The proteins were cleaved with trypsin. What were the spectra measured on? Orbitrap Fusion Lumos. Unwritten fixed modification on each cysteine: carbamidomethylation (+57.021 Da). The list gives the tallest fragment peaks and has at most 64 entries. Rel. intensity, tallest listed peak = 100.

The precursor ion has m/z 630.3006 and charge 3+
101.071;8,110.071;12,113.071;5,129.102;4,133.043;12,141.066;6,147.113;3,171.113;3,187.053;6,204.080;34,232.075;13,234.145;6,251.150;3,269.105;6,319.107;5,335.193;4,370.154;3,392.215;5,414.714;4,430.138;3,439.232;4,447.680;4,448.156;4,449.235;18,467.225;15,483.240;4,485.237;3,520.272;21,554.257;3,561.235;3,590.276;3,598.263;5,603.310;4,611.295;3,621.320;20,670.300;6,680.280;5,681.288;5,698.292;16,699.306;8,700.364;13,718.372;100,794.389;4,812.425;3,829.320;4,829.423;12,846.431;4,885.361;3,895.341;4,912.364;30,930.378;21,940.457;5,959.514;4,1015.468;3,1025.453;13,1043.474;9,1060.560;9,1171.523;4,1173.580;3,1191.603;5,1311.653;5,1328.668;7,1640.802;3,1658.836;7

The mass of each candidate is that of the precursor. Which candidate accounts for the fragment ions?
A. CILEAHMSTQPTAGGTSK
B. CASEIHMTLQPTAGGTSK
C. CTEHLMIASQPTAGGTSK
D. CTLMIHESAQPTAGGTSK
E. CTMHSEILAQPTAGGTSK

B fits best. The number of matched b and y ions is 11 for A, 20 for B, 11 for C, 11 for D and 11 for E.

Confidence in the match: almost certain
Peak annotations:
101.07 → imm(Q)
110.07 → imm(H)
129.10 → y1-H2O+
133.04 → a1+
147.11 → y1+
204.08 → a2+
232.08 → b2+
234.15 → y2+
251.15 → internal IH
269.11 → internal HM
319.11 → b3+
335.19 → y3+
370.15 → internal HMT
392.22 → y4+
414.71 → y9-H2O++
430.14 → b4-H2O+
449.24 → y5+
467.23 → internal SEIH
483.24 → internal IHMT
485.24 → internal PTAGGT
520.27 → y6+
561.24 → b5+
603.31 → y7-H2O+
621.32 → y7+
670.30 → a6+
680.28 → b6-H2O+
698.29 → b6+
700.36 → y8-H2O+
718.37 → y8+
846.43 → y9+
912.36 → b8-H2O+
930.38 → b8+
959.51 → y10+
1015.47 → a9+
1025.45 → b9-H2O+
1043.47 → b9+
1060.56 → y11+
1171.52 → b10+
1191.60 → y12+
1328.67 → y13+
1640.80 → y16-NH3+